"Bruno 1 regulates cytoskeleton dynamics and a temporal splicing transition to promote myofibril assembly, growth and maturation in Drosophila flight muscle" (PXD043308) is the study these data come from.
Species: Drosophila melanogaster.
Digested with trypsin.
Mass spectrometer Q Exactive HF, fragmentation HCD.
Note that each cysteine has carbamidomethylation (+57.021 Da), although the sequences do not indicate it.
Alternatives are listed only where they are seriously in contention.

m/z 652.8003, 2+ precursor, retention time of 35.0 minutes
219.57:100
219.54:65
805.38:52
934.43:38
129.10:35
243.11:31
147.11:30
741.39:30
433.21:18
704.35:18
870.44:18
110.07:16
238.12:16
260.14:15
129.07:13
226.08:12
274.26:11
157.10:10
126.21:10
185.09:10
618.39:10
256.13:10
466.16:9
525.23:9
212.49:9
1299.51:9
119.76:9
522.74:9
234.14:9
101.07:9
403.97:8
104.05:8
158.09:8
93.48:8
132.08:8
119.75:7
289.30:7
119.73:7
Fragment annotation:
ion	m/z
y4	433.21
y6 +DR	704.35
y7 +T	805.38
y8 +E	934.43
b2 +AG	129.07
b3 +N	243.11
y7-CH4SO	741.39
y9-H2O++	522.74
b3-NH3	226.08
a2	101.07
Best match: AGNQETDRPGM[+15.9949]L
Confidence in the match: 0.99
Next best: nothing close
Modified residues: oxidation on M11
Error: +2.6 ppm
Intensity explained: 33%
Bonds covered: 6 of 11
Protein match: Phospholipid scramblase (scramb1, Q9VT88)
Position in protein: 405-416
Order not fixed by the main ion series: A1-G2, D7-R8, P9-L12